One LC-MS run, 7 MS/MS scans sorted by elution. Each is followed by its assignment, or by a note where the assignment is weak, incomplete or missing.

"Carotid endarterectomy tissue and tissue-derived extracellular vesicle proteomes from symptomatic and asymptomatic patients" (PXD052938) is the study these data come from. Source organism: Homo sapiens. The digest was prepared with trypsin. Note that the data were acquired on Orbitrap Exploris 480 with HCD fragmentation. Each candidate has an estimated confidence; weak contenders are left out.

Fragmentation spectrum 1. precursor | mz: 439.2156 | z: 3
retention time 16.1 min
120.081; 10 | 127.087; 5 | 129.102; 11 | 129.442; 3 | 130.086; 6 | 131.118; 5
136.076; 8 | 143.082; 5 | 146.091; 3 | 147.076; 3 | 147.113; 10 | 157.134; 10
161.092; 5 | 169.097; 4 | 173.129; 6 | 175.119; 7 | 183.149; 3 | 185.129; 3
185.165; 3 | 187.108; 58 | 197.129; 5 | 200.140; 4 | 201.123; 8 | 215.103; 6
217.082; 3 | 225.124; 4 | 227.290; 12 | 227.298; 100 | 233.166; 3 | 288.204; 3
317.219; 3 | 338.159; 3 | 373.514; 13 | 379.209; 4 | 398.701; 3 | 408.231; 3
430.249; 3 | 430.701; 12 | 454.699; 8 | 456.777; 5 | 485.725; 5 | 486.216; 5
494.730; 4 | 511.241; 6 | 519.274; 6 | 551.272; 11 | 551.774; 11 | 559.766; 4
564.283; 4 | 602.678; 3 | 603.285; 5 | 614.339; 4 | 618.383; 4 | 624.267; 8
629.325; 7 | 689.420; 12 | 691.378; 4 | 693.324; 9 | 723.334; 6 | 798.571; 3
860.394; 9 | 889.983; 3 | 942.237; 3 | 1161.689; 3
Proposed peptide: DVLQHVDSM[Oxidation]QK (99%)
Precursor error: +0.9 ppm
Peak annotations: 129.102: y1-H2O+; 130.086: y1-NH3+; 147.113: y1+; 187.108: a2+; 215.103: b2+; 379.209: int LQH; 398.701: y7-CH4SO++; 430.701: y7++; 485.725: y8-H2O++; 486.216: y8-NH3++; 494.730: y8++; 519.274: y9-CH4SO++; 551.272: y9++; 551.774: y9++ M+1; 624.267: y5+; 723.334: y6+; 860.394: y7+

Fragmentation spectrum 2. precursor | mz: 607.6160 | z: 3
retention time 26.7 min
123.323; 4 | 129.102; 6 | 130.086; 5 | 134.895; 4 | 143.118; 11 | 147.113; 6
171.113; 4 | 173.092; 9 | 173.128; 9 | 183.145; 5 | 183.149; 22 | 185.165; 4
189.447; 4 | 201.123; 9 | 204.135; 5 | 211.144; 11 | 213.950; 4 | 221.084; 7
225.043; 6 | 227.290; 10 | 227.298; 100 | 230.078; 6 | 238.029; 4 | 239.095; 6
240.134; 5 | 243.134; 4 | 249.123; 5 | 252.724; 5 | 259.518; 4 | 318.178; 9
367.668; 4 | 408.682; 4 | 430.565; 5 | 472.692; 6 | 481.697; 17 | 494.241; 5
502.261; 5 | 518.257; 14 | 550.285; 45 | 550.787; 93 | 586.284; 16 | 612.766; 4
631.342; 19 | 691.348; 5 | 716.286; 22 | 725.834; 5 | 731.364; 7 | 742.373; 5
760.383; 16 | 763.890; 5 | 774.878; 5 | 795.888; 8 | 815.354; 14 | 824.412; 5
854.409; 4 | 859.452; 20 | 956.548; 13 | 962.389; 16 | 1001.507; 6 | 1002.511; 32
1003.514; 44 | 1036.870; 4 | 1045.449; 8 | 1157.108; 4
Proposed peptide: EERGDEVM[Oxidation]VELAENGK (99%)
Precursor error: +0.2 ppm
Peak annotations: 129.102: y1-H2O+; 130.086: y1-NH3+; 147.113: y1+; 204.135: y2+; 318.178: y3+; 472.692: b8-H2O++; 481.697: b8++; 518.257: y5+; 586.284: parent-CH4SO+++; 631.342: y6+; 716.286: b6+; 742.373: y7-H2O+; 760.383: y7+; 815.354: b7+; 859.452: y8+; 962.389: b8+

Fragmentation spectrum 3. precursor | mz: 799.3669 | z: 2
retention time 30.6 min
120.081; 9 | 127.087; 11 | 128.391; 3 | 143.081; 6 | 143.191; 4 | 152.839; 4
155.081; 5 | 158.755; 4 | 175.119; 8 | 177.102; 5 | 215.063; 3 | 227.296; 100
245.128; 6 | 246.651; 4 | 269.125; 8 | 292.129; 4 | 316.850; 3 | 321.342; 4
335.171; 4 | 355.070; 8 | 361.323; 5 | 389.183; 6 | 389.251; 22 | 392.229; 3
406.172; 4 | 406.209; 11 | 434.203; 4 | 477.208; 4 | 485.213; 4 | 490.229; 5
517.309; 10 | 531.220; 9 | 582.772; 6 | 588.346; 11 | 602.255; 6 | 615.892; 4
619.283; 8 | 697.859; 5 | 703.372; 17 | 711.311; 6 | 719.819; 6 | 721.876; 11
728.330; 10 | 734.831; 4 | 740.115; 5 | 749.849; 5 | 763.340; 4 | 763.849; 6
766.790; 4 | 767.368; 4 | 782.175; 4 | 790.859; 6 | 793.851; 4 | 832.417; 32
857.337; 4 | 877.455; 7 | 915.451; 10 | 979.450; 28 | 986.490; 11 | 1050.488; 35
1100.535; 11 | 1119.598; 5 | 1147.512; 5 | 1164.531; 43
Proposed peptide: AASGFNAM[Oxidation]EDAQTLR (99%)
Precursor error: -0.6 ppm
Peak annotations: 120.081: F immonium; 143.081: b2+; 175.119: y1+; 269.125: b4-H2O+; 292.129: int SGF; 389.251: y3+; 406.172: int SGFN; 406.209: a5+; 434.203: b5+; 490.229: y8++; 517.309: y4+; 531.220: b6-NH3+; 582.772: y10++; 588.346: y5+; 602.255: b7-NH3+; 619.283: b7+; 703.372: y6+; 719.819: y13-NH3++; 728.330: y13++; 763.849: y14++; 767.368: parent-CH4SO++; 790.859: parent-NH3++; 832.417: y7+; 915.451: y8-CH4SO+; 979.450: y8+; 986.490: y9-CH4SO+; 1050.488: y9+; 1100.535: y10-CH4SO+; 1147.512: y10-NH3+; 1164.531: y10+

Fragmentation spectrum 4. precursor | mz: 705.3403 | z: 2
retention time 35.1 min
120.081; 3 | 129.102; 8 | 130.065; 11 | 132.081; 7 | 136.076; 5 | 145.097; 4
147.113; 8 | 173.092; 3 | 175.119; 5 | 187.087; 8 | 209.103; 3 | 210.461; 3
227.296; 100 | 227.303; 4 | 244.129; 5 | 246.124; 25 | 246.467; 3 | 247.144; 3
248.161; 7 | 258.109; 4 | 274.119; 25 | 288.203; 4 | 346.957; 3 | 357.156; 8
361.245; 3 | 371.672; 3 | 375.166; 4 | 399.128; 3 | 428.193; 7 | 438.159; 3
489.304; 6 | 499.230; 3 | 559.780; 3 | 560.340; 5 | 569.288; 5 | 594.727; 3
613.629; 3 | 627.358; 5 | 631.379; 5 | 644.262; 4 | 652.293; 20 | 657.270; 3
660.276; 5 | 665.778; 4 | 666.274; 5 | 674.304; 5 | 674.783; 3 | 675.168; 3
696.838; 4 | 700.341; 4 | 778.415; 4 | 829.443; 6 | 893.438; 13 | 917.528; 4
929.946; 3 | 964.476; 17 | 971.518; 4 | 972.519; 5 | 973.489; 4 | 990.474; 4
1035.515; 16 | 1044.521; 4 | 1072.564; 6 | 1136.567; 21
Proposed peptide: SWTAADM[Oxidation]AAQITK (99%)
Precursor error: +0.3 ppm
Peak annotations: 129.102: y1-H2O+; 147.113: y1+; 244.129: int TAA; 246.124: a2+; 248.161: y2+; 258.109: int AAD; 274.119: b2+; 357.156: b3-H2O+; 361.245: y3+; 375.166: b3+; 428.193: b4-H2O+; 489.304: y4+; 499.230: b5-H2O+; 559.780: y11-H2O++; 560.340: y5+; 631.379: y6+; 778.415: y7+; 829.443: y8-CH4SO+; 893.438: y8+; 964.476: y9+; 971.518: y10-CH4SO+; 1035.515: y10+; 1072.564: y11-CH4SO+; 1136.567: y11+

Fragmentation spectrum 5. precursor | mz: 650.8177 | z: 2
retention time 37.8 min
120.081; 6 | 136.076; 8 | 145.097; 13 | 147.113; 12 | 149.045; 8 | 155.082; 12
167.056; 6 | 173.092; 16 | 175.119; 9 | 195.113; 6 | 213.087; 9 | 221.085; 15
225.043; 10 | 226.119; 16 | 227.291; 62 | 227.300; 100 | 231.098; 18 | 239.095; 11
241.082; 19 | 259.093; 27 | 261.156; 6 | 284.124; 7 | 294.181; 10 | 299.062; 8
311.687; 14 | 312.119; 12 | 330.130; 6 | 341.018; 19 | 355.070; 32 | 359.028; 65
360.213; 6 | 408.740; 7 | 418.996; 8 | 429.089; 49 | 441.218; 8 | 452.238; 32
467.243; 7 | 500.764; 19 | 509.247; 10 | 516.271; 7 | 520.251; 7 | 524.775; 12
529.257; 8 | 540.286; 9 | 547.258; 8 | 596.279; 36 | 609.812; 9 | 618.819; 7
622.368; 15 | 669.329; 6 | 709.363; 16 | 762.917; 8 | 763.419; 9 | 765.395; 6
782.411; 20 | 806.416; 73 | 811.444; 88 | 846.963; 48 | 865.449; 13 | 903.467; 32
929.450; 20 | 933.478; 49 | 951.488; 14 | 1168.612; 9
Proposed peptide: ATAQM[Oxidation]LEVM[Oxidation]FK (90%)
Precursor error: +0.4 ppm
Peak annotations: 120.081: F immonium; 145.097: a2+; 147.113: y1+; 155.082: b2-H2O+; 173.092: b2+; 226.119: b3-H2O+; 294.181: y2+; 441.218: y3+; 520.251: y8-H2O++; 529.257: y8++; 540.286: y4+; 618.819: parent-CH4SO++; 669.329: y5+; 782.411: y6+; 865.449: y7-CH4SO+; 929.450: y7+

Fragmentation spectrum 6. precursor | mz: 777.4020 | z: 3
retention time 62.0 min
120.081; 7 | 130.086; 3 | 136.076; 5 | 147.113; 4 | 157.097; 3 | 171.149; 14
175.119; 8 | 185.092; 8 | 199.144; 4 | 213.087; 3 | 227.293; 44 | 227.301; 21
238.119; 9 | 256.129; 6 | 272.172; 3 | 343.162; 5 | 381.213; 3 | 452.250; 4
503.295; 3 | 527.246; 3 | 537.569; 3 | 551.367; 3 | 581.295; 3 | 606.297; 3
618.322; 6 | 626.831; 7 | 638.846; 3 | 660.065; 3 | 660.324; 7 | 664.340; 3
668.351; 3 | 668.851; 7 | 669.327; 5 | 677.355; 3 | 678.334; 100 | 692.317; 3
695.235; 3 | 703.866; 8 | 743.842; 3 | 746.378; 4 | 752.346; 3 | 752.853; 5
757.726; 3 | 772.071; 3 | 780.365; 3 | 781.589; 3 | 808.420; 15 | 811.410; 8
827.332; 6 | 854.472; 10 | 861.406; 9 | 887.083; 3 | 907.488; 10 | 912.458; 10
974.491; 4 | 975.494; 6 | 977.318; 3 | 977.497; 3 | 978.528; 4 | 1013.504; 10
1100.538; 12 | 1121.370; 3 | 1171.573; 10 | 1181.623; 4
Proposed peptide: no peptide assigned

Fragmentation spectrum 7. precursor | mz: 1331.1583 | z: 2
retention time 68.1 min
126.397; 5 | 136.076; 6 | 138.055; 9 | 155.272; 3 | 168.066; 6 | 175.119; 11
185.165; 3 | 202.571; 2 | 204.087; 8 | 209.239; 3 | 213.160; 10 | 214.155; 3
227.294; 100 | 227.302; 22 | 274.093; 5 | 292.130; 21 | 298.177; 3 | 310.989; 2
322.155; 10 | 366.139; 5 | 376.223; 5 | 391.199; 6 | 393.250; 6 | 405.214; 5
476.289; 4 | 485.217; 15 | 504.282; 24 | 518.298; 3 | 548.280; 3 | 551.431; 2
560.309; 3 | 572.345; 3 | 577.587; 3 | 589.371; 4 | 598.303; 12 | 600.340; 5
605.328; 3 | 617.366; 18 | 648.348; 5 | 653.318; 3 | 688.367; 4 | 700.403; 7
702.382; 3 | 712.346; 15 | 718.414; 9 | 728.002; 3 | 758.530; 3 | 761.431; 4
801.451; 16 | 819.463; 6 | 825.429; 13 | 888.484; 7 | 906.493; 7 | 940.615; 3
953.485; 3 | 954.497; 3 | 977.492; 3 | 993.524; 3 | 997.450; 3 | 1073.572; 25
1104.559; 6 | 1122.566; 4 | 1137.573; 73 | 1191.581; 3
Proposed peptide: LVYQITTSSESLSDPSQLNLYM[Oxidation]R (99%)
Precursor error: +0.6 ppm
Peak annotations: 136.076: Y immonium; 175.119: y1+; 185.165: a2+; 213.160: b2+; 292.130: int YQ; 322.155: y2+; 376.223: b3+; 391.199: int VYQ; 405.214: int YQI; 476.289: a4+; 485.217: y3+; 504.282: b4+; 589.371: a5+; 598.303: y4+; 600.340: b5-NH3+; 617.366: b5+; 648.348: y5-CH4SO+; 700.403: b6-H2O+; 712.346: y5+; 718.414: b6+; 761.431: y6-CH4SO+; 801.451: b7-H2O+; 819.463: b7+; 825.429: y6+; 888.484: b8-H2O+; 906.493: b8+; 953.485: y7+; 993.524: b9+; 1073.572: y9-CH4SO+; 1104.559: b10-H2O+; 1122.566: b10+; 1137.573: y9+; 1191.581: b11-H2O+